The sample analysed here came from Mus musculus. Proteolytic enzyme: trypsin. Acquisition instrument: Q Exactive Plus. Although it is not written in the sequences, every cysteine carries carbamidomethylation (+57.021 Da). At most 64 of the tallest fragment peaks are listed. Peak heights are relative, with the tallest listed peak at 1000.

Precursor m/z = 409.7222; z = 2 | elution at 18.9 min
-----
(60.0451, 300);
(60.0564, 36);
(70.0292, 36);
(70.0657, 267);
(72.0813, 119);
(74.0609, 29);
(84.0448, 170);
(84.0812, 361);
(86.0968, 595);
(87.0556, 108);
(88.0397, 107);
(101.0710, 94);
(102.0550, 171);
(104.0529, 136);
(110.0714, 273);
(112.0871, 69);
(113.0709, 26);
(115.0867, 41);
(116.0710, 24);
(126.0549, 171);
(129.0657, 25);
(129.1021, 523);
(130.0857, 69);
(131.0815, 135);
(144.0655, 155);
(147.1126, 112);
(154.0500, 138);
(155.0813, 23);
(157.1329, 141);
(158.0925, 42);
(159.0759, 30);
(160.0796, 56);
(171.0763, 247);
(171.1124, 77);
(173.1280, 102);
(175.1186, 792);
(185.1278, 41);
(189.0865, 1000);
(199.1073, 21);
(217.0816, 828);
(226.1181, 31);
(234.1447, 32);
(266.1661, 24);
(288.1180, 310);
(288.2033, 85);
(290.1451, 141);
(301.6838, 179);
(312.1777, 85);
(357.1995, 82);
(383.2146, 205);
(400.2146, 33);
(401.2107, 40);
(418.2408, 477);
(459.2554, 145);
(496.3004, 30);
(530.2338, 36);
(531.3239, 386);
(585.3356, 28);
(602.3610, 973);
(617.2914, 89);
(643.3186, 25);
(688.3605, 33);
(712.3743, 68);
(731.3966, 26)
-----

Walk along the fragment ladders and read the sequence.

Neutral mass 817.430 Da (precursor m/z 409.7222, 2+).

y ladder as read from the C-terminus, with water plus a proton (19.018) as the base:
y1 175.1186: +156.1008 = R
y2 290.1451: +115.0265 = D
y3 418.2408: +128.0957 = K
y4 531.3239: +113.0831 = L/I
y5 602.3610: +71.0371 = A
y6 731.3966: +129.0356 = E
Final y -> MH+: 87.04 = S

b ladder, read from the N-terminal end, beginning with a proton (1.007):
b2 217.0816: +216.0743 = a gap that fits D + T, or E + S (order open)
b3 288.1180: +71.0364 = A

For the matched peptide, SEALKDR, the calculated mass is 817.429 Da. The ladders do not distinguish L from I.

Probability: 0.98
Ions assigned:
m/z 60.0451: a1+
m/z 84.0448: E-H2O immonium
m/z 84.0812: K-NH3 immonium
m/z 86.0968: L/I immonium
m/z 88.0397: D immonium
m/z 102.0550: E immonium
m/z 112.0871: R-NH3 immonium
m/z 157.1329: internal-AL-CO
m/z 158.0925: y1-NH3+
m/z 175.1186: y1+
m/z 185.1278: internal-AL
m/z 189.0865: a2+
m/z 217.0816: b2+
m/z 266.1661: y4++
m/z 288.1180: b3+
m/z 290.1451: y2+
m/z 301.6838: y5++
m/z 357.1995: y6-H2O++
m/z 418.2408: y3+
m/z 531.3239: y4+
m/z 585.3356: y5-NH3+
m/z 602.3610: y5+
m/z 731.3966: y6+